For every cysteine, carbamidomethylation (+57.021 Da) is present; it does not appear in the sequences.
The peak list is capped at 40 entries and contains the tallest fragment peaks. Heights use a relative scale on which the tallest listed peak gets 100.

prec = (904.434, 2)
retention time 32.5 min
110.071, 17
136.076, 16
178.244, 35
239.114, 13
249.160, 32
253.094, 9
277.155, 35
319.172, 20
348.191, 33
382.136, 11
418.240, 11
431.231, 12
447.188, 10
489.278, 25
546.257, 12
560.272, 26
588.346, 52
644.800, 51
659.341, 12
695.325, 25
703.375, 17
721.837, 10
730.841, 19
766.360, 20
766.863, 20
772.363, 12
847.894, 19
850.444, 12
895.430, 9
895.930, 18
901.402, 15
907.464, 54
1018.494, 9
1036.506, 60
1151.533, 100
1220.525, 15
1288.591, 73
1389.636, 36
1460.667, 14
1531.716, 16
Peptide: LYAATHDEGFDVAVGSR (99%)
Mods: none; Calculated mass: 1806.8537 Da; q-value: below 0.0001; Neutral mass: 1806.853 Da
Peak assignments: y(3) at 319.172, y(4) at 418.240, y(5) at 489.278, y(6) at 588.346, y(7) at 703.375, y(8) at 850.444, y(9) at 907.464, y(10) at 1036.506, y(11) at 1151.533, y(12) at 1288.591, y(12)++ at 644.800, y(13) at 1389.636, y(13)++ at 695.325, y(14) at 1460.667, y(14)++ at 730.841, y(15) at 1531.716, y(15)++ at 766.360, y(16)++ at 847.894, b(2) at 277.155, b(3) at 348.191, b(7) at 772.363, b(8) at 901.402, b(11) at 1220.525, y(10)-H2O at 1018.494, y(14)-H2O++ at 721.837, a(2) at 249.160, parent-H2O++ at 895.430, parent-NH3++ at 895.930, int TH at 239.114, int HD at 253.094, int HDE at 382.136, imm H at 110.071, imm Y at 136.076, y(15)++ isotope at 766.863

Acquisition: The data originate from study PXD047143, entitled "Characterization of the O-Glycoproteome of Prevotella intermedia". Sampled organism(s): Prevotella intermedia ATCC 25611 = DSM 20706. The sample: strain: ATCC 25611. Enzymatic digestion was performed using trypsin. Spectra from Orbitrap Fusion Lumos.